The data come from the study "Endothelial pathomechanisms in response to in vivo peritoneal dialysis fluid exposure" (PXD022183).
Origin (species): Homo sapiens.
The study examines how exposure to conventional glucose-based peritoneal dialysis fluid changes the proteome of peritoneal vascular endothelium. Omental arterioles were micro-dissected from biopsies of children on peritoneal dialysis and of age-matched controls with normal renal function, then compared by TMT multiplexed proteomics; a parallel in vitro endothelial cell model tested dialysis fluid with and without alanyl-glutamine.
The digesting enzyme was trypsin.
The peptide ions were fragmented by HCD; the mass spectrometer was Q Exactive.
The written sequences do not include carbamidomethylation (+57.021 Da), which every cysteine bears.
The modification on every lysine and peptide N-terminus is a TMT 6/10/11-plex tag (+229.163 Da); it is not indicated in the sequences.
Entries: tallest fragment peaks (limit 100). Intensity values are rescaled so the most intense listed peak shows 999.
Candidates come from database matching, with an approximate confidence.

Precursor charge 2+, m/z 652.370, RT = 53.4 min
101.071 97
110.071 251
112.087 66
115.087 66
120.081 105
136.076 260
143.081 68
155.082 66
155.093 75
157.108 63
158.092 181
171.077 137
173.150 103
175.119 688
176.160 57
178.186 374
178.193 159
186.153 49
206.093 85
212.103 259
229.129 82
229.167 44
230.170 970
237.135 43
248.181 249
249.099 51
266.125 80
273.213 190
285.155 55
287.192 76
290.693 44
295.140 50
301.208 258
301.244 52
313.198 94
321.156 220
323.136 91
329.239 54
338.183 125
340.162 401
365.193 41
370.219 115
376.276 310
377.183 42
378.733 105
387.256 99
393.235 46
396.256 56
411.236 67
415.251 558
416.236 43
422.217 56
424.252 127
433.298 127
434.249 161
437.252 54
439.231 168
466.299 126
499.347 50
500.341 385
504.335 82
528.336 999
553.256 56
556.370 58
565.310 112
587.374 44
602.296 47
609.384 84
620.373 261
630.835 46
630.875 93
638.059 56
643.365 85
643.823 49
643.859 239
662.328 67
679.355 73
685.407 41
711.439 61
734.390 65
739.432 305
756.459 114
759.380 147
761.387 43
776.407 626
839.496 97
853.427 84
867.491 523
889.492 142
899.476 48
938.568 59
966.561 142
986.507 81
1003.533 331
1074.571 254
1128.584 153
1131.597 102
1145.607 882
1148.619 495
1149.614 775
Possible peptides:
1) ANLPNQVYR 99%
Modifications: only the fixed ones
Formula: C55[13C]4H95N16[15N]O16
Calculated mass: 1302.7247 Da
Matched intensity: 53%
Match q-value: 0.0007
Protein: Septin-7 (SEPTIN7, Q16181)
Species: Homo sapiens
Precursor neutral mass: 1302.725 Da
Termini: one end was not made by the enzyme
Annotation: 175.119 is y1; 338.183 is y2; 437.252 is y3; 565.310 is y4; 679.355 is y5; 776.407 is y6; 889.492 is y7; 1003.533 is y8; 301.208 is b1; 415.251 is b2; 528.336 is b3; 739.432 is b5; 867.491 is b6; 966.561 is b7; 157.108 is y1-H2O; 158.092 is y1-NH3; 321.156 is y2-NH3; 662.328 is y5-NH3; 759.380 is y6-NH3; 986.507 is y8-NH3; 273.213 is a1; 387.256 is a2; 500.341 is a3; 711.439 is a5; 839.496 is a6; 938.568 is a7; 643.365 is precursor-H2O²⁺; 643.859 is precursor-NH3²⁺; 212.103 is PN internal; 340.162 is PNQ internal; 439.231 is NLPN internal; 602.296 is PNQVY internal; 101.071 is imm. Q; 112.087 is imm. R-NH3; 136.076 is imm. Y; 230.170 is intact tag